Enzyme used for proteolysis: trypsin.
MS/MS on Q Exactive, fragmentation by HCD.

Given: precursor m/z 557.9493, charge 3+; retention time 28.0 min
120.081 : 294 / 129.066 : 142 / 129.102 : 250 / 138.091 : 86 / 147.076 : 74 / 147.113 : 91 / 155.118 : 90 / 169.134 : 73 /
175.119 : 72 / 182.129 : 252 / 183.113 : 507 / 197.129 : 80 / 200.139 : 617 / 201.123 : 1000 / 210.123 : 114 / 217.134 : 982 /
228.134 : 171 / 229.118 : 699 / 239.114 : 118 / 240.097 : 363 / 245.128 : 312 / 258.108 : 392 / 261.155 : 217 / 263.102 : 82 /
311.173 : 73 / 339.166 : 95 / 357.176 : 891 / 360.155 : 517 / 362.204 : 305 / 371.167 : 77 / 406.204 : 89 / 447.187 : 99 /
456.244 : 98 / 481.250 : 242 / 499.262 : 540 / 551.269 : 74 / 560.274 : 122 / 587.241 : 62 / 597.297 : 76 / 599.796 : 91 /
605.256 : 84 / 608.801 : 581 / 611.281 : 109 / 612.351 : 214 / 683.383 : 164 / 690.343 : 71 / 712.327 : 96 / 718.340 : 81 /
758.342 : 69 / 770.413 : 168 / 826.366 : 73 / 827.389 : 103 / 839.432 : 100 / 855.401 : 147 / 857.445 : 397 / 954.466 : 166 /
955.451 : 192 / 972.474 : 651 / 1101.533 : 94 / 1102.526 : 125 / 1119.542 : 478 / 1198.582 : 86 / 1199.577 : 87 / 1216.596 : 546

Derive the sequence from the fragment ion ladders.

The precursor at m/z 557.9493 with charge 3+ has a neutral mass of 1670.826 Da.

y ions, from the C-terminus, starting at water plus a proton (19.018):
y1 147.113: +128.095 = K
y2 261.155: +114.042 = N
y3 362.204: +101.049 = T
y4 499.262: +137.058 = H
y5 612.351: +113.089 = L/I
y6 683.383: +71.032 = A
y7 770.413: +87.030 = S
y8 857.445: +87.032 = S
y9 972.474: +115.029 = D
y10 1119.542: +147.068 = F
y11 1216.596: +97.054 = P
Delta (MH+ - last y): 455.24 = residues not identified by this step

The b-ion series, read from the N-terminus, with a start of 1.007 (one proton):
b2 229.118: +228.111 = possibly D + L/I, or E + V, or M + P (order not shown)
b3 357.176: +128.058 = Q
b4 456.244: +99.068 = V

Putting the steps together: [228.111]QVPFDSSALHTNK. This is not a full sequence. L is written for L/I.

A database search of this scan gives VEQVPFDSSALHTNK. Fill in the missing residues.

VE accounts for the 228.111 gap (calc. 228.111).
Peptide mass: 1670.826 Da (calculated).

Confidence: 99%
Matched peaks: 147.113 = y1, 261.155 = y2, 362.204 = y3, 499.262 = y4, 612.351 = y5, 683.383 = y6, 770.413 = y7, 857.445 = y8, 972.474 = y9, 1119.542 = y10, 560.274 = y10²⁺, 1216.596 = y11, 608.801 = y11²⁺, 229.118 = b2, 357.176 = b3, 456.244 = b4, 129.102 = y1-H2O, 481.250 = y4-H2O, 839.432 = y8-H2O, 954.466 = y9-H2O, 955.451 = y9-NH3, 1101.533 = y10-H2O, 1102.526 = y10-NH3, 551.269 = y10-H2O²⁺, 1198.582 = y11-H2O, 1199.577 = y11-NH3, 599.796 = y11-H2O²⁺, 339.166 = b3-H2O, 201.123 = a2, 169.134 = internal VP-CO, 197.129 = internal VP, 200.139 = internal QV-CO, 217.134 = internal PF-CO, 228.134 = internal QV, 239.114 = internal HT, 240.097 = internal EQ-H2O, 245.128 = internal PF, 258.108 = internal EQ, 263.102 = internal FD, 360.155 = internal PFD, 447.187 = internal PFDS, 605.256 = internal PFDSSA, 120.081 = immonium F